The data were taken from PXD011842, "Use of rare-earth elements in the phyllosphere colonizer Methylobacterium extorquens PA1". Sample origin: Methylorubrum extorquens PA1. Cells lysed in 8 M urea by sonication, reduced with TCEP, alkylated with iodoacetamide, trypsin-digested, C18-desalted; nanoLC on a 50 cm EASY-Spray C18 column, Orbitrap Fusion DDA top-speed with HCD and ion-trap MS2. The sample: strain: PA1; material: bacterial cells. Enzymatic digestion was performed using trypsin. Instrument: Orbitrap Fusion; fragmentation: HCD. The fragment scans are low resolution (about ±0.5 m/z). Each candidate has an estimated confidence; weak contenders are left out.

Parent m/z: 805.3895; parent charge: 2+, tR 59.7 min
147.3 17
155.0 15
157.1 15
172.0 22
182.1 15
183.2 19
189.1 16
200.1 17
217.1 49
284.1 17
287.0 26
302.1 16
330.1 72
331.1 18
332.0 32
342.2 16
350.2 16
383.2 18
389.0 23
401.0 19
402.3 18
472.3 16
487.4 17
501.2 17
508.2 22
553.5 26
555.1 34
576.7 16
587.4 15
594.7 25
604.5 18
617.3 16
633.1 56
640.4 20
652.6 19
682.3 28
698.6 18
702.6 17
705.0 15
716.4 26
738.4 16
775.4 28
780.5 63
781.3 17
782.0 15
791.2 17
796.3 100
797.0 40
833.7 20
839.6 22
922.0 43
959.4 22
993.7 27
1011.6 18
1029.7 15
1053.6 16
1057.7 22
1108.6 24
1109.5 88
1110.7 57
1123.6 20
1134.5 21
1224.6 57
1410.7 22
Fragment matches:
  147.3 y1
  172.0 a2
  182.1 b2-H2O
  183.2 b2-NH3
  200.1 b2
  217.1 y2-NH3
  287.0 b3
  501.2 b5
  555.1 y10 2+
  633.1 y6
  780.5 y7
  781.3 y7 13C
  796.3 parent-H2O 2+
  959.4 b9-H2O
  1109.5 y10
  1224.6 y11
  1410.7 y13
Best candidate: QASVDSELFGNDISK (0.99)
Precursor mass error: +0.8 ppm; Explained intensity: 38%; Order taken from the database: Q1-A2, S6-L8, G10-S14